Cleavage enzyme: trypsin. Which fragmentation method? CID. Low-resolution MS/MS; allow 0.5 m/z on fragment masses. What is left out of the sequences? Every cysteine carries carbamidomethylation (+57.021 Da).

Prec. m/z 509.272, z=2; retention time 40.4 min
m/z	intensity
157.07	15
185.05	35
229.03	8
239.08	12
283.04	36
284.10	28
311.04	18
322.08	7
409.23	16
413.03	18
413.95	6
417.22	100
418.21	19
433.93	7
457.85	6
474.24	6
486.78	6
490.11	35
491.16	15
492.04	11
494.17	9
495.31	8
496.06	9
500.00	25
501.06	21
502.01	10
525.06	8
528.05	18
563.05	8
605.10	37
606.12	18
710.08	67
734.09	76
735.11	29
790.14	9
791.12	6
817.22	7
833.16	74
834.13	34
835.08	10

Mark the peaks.
- y2, 322.08
- y4, 490.11
- y5, 605.10
- y6, 734.09
- y7, 833.16
- y7++, 417.22
- b2, 185.05
- b4, 413.03
- b5, 528.05
- a2 or y1-H2O, 157.07
- b4 13C, 413.95
- y4 13C, 491.16
- y5 13C, 606.12
- y6 13C, 735.11
- y7 13C, 834.13

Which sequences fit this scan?
- ALVEDPAFR: 99%